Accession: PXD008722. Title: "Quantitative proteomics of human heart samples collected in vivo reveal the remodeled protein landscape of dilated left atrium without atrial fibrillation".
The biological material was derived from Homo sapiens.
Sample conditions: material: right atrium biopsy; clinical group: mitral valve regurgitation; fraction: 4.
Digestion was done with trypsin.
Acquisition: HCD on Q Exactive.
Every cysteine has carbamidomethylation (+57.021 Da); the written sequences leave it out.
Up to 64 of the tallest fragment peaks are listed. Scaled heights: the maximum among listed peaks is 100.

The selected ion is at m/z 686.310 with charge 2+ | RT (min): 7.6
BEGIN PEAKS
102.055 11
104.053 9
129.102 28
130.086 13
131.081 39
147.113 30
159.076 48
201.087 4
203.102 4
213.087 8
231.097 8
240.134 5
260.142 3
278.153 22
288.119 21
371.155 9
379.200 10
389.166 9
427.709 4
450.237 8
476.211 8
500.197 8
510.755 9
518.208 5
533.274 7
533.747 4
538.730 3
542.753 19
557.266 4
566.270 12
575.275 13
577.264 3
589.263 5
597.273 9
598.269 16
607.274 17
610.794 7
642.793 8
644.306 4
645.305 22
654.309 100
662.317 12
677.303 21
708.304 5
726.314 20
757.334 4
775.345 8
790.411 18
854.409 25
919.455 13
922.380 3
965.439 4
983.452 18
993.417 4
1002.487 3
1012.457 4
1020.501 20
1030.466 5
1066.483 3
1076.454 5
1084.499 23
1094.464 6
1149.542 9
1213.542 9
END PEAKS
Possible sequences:
* SAETEKEM[Oxidation]ATMK - 99%
Molecular formula: C54H94N14O23S2
Explained intensity: 91%
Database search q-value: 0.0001
Fragment assignments: 102.055 -> imm(E) | 104.053 -> imm(M) | 129.102 -> y1-H2O | 130.086 -> y1-NH3 | 131.081 -> a2 | 147.113 -> y1 | 159.076 -> b2 | 201.087 -> int(AE) | 203.102 -> int(ET-CO) | 213.087 -> int(ET-H2O) | 231.097 -> int(ET) | 260.142 -> y2-H2O | 278.153 -> y2 | 288.119 -> b3 | 371.155 -> b4-H2O | 379.200 -> y3 | 389.166 -> b4 | 427.709 -> y7 2+ | 450.237 -> y4 | 500.197 -> b5-H2O | 510.755 -> y9-CH4SO 2+ | 518.208 -> b5 | 533.274 -> y5-CH4SO | 533.747 -> y9-H2O 2+ | 538.730 -> b10-H2O 2+ | 542.753 -> y9 2+ | 575.275 -> y10-CH4SO 2+ | 597.273 -> y5 | 598.269 -> y10-H2O 2+ | 607.274 -> y10 2+ | 610.794 -> y11-CH4SO 2+ | 642.793 -> y11 2+ | 654.309 -> p-CH4SO 2+ | 662.317 -> y6-CH4SO | 677.303 -> p-H2O 2+ | 708.304 -> y6-H2O | 726.314 -> y6 | 757.334 -> b7-H2O | 775.345 -> b7 | 790.411 -> y7-CH4SO | 854.409 -> y7 | 919.455 -> y8-CH4SO | 922.380 -> b8 | 965.439 -> y8-H2O | 983.452 -> y8 | 993.417 -> b9 | 1020.501 -> y9-CH4SO | 1030.466 -> b10-CH4SO | 1066.483 -> y9-H2O | 1076.454 -> b10-H2O | 1084.499 -> y9 | 1094.464 -> b10 | 1149.542 -> y10-CH4SO | 1213.542 -> y10